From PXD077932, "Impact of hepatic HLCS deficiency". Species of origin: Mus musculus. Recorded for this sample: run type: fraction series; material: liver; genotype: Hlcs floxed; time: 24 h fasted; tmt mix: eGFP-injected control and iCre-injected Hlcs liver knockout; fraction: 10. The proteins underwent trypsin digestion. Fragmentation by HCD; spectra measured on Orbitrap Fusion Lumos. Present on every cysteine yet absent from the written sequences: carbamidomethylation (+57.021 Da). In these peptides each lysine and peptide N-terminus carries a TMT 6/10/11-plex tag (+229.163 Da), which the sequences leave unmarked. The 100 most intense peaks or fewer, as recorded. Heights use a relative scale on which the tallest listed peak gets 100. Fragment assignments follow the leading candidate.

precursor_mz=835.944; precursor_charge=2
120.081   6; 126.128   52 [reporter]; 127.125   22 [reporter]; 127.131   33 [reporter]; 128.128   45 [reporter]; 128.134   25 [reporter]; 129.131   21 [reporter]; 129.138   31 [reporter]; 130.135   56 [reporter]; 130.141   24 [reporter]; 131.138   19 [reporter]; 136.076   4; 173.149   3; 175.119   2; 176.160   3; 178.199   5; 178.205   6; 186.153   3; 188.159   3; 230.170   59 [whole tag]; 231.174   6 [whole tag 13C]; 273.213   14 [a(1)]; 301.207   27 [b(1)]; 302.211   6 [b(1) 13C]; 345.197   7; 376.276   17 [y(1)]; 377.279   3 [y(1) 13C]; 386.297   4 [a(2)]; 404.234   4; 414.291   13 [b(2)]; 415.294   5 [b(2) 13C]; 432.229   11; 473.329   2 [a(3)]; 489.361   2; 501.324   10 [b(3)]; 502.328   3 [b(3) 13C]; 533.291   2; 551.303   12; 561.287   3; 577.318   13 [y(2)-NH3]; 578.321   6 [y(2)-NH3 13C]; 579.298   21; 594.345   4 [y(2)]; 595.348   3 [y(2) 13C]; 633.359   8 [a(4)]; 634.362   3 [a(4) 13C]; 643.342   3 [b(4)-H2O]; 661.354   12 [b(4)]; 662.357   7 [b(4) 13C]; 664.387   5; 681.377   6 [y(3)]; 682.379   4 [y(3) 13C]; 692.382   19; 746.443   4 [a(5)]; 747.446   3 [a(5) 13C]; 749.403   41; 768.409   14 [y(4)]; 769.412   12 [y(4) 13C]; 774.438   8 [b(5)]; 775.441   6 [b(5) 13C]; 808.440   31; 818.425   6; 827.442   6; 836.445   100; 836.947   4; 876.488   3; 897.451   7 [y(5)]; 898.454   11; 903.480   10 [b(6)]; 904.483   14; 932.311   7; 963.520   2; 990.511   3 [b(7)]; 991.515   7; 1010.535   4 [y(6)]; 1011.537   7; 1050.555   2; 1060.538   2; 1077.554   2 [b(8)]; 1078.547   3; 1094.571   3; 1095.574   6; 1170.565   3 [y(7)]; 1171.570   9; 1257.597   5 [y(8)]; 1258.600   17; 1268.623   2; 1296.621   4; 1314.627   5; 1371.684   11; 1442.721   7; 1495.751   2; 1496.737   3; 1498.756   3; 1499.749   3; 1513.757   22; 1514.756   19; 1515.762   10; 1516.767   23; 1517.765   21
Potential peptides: {"ALSCLESSW[Dioxidation]K": "90%"}
Mods: dioxidation on W9
Chemical formula: C67[13C]8H121N15[15N]2O23S
Monoisotopic mass: 1669.8751 Da
Intensity explained: 55%
Cleavages seen: 9 of 9
Measured neutral mass: 1669.873 Da
Residues the ladder does not order: none